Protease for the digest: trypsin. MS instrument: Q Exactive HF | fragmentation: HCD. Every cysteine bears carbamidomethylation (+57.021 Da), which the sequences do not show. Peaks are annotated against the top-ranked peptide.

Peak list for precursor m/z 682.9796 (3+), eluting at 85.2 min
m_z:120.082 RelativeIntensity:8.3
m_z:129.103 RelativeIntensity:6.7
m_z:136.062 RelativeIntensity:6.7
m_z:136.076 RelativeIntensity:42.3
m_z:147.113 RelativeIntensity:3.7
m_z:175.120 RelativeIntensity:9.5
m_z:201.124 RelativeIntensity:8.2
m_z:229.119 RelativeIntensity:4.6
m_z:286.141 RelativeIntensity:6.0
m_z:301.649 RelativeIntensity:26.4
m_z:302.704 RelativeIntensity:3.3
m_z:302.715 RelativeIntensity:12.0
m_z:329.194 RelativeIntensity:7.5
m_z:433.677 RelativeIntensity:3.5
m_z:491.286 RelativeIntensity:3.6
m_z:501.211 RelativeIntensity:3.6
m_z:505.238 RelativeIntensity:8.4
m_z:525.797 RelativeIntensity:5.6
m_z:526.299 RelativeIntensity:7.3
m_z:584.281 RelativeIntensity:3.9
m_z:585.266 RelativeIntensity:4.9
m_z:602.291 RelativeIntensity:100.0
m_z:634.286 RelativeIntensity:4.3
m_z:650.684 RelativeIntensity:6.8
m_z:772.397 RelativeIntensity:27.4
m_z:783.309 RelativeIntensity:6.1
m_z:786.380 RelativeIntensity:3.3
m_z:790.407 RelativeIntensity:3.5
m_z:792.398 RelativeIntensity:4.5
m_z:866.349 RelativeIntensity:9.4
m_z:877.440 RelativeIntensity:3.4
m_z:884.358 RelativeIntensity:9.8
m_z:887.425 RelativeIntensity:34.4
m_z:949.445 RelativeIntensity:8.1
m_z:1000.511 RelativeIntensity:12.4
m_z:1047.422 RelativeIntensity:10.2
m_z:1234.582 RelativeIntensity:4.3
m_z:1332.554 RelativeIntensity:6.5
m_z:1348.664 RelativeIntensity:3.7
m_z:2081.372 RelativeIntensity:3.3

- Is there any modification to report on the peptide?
  Yes. On the peptide: phosphorylation on S3.

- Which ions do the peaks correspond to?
  175.120: y1
505.238: y4
602.291: y5
301.649: y5^2+
772.397: y7
887.425: y8
1000.511: y9
783.309: b6
884.358: b7
1047.422: b8
1332.554: b11
584.281: y5-H2O
585.266: y5-NH3
786.380: b7-H3PO4
866.349: b7-H2O
433.677: b7-H2O^2+
949.445: b8-H3PO4
1234.582: b11-H3PO4
201.124: ID-CO internal
229.119: ID internal
286.141: IDG internal
120.082: immonium F
136.076: immonium Y

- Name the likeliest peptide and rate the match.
  KFS(ph)EPNTYIDGLPSQDR
Confidence: 99%

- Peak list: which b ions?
  b6, b7, b8 and b11.